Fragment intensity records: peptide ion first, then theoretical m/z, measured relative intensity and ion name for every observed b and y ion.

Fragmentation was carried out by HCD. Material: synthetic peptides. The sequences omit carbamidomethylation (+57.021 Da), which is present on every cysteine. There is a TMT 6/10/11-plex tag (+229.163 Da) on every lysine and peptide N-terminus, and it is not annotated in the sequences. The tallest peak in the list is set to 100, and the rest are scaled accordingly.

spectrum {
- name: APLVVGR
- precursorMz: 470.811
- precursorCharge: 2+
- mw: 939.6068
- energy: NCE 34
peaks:
175.119 ... 56 y1 / 232.140 ... 5 y2 / 301.207 ... 98 b1 / 331.209 ... 5 y3 / 511.344 ... 49 b3 /
610.413 ... 87 b4 / 640.414 ... 100 y6 / 709.481 ... 31 b5 / 766.502 ... 8 b6
}

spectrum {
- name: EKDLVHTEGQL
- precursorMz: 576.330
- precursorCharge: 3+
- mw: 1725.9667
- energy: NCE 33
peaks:
132.102 ... 6 y1 / 260.160 ... 6 y2 / 317.182 ... 6 y3 / 358.739 ... 4 b2++ / 416.252 ... 37 b3++ /
472.794 ... 30 b4++ / 522.329 ... 100 b5++ / 547.272 ... 4 y5 / 590.858 ... 94 b6++ / 641.382 ... 27 b7++ /
684.331 ... 8 y6 / 705.903 ... 31 b8++ / 734.414 ... 46 b9++ / 798.443 ... 14 b10++ / 831.498 ... 4 b3 /
944.582 ... 3 b4 / 1043.650 ... 8 b5
}

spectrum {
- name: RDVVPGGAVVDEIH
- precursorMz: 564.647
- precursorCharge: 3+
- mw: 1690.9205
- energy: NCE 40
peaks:
156.077 ... 100 y1 / 193.639 ... 1 b1++ / 251.153 ... 26 b2++ / 269.161 ... 10 y2 / 300.687 ... 6 b3++ /
350.221 ... 5 b4++ / 386.271 ... 2 b1 / 398.203 ... 2 y3 / 398.748 ... 3 b5++ / 427.258 ... 3 b6++ /
455.769 ... 13 b7++ / 491.288 ... 39 b8++ / 501.298 ... 6 b2 / 513.230 ... 3 y4 / 540.822 ... 35 b9++ /
590.356 ... 6 b10++ / 600.367 ... 7 b3 / 647.869 ... 52 b11++ / 699.435 ... 14 b4 / 712.391 ... 7 b12++ /
910.531 ... 3 b7 / 981.568 ... 11 b8 / 1080.636 ... 5 b9 / 1294.732 ... 4 b11 / 1423.774 ... 1 b12
}

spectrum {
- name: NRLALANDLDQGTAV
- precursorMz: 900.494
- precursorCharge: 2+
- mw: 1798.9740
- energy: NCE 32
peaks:
189.123 ... 5 y2 / 290.171 ... 2 y3 / 344.213 ... 1 b1 / 347.193 ... 1 y4 / 475.251 ... 4 y5 /
491.803 ... 3 b7++ / 500.314 ... 5 b2 / 549.317 ... 48 b8++ / 605.859 ... 7 b9++ / 613.398 ... 2 b3 /
663.372 ... 100 b10++ / 684.435 ... 5 b4 / 703.362 ... 2 y7 / 727.402 ... 30 b11++ / 755.912 ... 30 b12++ /
806.436 ... 42 b13++ / 841.955 ... 26 b14++ / 868.557 ... 4 b6 / 982.600 ... 3 b7 / 1097.626 ... 12 b8 /
1210.711 ... 4 b9 / 1325.737 ... 10 b10 / 1453.796 ... 2 b11 / 1510.818 ... 1 b12
}

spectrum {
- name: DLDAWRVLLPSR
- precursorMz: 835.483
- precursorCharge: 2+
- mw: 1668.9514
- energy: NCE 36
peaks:
175.119 ... 37 y1 / 262.151 ... 1 y2 / 345.197 ... 20 b1 / 359.204 ... 21 y3 / 420.774 ... 1 y7++ /
458.281 ... 6 b2 / 472.288 ... 7 y4 / 493.766 ... 4 b6++ / 513.814 ... 2 y8++ / 543.301 ... 2 b7++ /
549.333 ... 84 y9++ / 573.308 ... 46 b3 / 585.372 ... 7 y5 / 599.843 ... 10 b8++ / 606.846 ... 5 y10++ /
644.345 ... 10 b4 / 656.385 ... 19 b9++ / 663.388 ... 100 y11++ / 684.440 ... 15 y6 / 704.911 ... 2 b10++ /
748.427 ... 9 b11++ / 830.425 ... 5 b5 / 986.526 ... 6 b6 / 1026.621 ... 1 y8 / 1085.594 ... 2 b7 /
1097.658 ... 18 y9 / 1198.678 ... 5 b8 / 1212.685 ... 2 y10 / 1311.762 ... 11 b9 / 1325.769 ... 3 y11 /
1495.847 ... 14 b11
}

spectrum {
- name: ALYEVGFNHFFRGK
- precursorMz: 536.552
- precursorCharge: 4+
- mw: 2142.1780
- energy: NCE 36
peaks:
301.207 ... 8 b1 / 340.870 ... 5 y6+++ / 368.737 ... 4 y4++ / 378.884 ... 3 y7+++ / 414.291 ... 39 b2 /
427.907 ... 3 y8+++ / 433.297 ... 5 y2 / 442.271 ... 10 y5++ / 446.914 ... 11 y9+++ / 479.937 ... 5 y10+++ /
510.801 ... 19 y6++ / 567.822 ... 29 y7++ / 577.355 ... 42 b3 / 641.356 ... 20 y8++ / 669.867 ... 100 y9++ /
706.397 ... 58 b4 / 719.401 ... 32 y10++ / 783.923 ... 6 y11++ / 805.466 ... 4 b5 / 862.487 ... 8 b6 /
865.454 ... 2 y12++
}

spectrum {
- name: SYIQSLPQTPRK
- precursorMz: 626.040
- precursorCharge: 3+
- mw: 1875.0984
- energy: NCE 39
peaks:
315.218 ... 23 y3++ / 317.202 ... 54 b1 / 376.276 ... 92 y1 / 478.298 ... 54 y6++ / 480.266 ... 100 b2 /
534.840 ... 15 y7++ / 578.356 ... 23 y8++ / 593.350 ... 85 b3 / 629.430 ... 15 y3 / 642.385 ... 38 y9++ /
698.927 ... 31 y10++ / 721.408 ... 62 b4 / 780.459 ... 38 y11++ / 808.440 ... 92 b5 / 921.524 ... 38 b6 /
955.589 ... 85 y6 / 1155.705 ... 15 y8 / 1283.763 ... 15 y9
}

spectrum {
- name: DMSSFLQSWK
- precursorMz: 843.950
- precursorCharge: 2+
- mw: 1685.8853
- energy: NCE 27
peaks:
345.197 ... 51 b1 / 376.276 ... 100 y1 / 476.238 ... 31 b2 / 562.355 ... 40 y2 / 563.270 ... 24 b3 /
649.387 ... 61 y3 / 650.302 ... 20 b4 / 777.446 ... 35 y4 / 797.370 ... 33 b5 / 890.530 ... 31 y5 /
910.454 ... 37 b6 / 1037.598 ... 8 y6 / 1038.513 ... 35 b7 / 1124.630 ... 15 y7 / 1125.545 ... 24 b8 /
1211.662 ... 16 y8 / 1311.624 ... 11 b9
}

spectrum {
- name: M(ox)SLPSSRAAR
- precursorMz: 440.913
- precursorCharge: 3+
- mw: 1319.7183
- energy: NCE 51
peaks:
175.119 ... 100 y1 / 237.151 ... 9 y4++ / 246.156 ... 13 y2 / 280.667 ... 11 y5++ / 317.193 ... 36 y3 /
324.183 ... 4 y6++ / 372.709 ... 36 y7++ / 377.206 ... 16 b1 / 429.251 ... 14 y8++ / 464.238 ... 14 b2 /
472.767 ... 3 y9++ / 647.358 ... 4 y6 / 744.411 ... 9 y7
}

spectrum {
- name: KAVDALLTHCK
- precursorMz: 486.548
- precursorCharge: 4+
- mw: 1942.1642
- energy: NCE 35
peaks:
294.218 ... 4 b1++ / 329.736 ... 2 b2++ / 337.186 ... 40 y3++ / 376.276 ... 25 y1 / 379.270 ... 4 b3++ /
387.710 ... 11 y4++ / 436.784 ... 44 b4++ / 444.252 ... 4 y5++ / 469.962 ... 5 b9+++ / 472.302 ... 60 b5++ /
523.306 ... 2 b10+++ / 528.845 ... 100 b6++ / 536.306 ... 84 y2 / 585.387 ... 51 b7++ / 635.910 ... 27 b8++ /
673.365 ... 18 y3 / 774.413 ... 7 y4
}

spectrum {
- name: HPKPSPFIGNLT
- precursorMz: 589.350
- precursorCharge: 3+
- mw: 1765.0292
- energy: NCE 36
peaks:
120.066 ... 11 y1 / 233.150 ... 11 y2 / 367.229 ... 46 b1 / 411.274 ... 58 b3++ / 459.800 ... 2 b4++ /
503.316 ... 28 b5++ / 517.298 ... 2 y5 / 551.842 ... 2 b6++ / 625.377 ... 100 b7++ / 681.919 ... 25 b8++ /
710.429 ... 53 b9++ / 767.451 ... 93 b10++ / 821.540 ... 4 b3 / 823.993 ... 1 b11++
}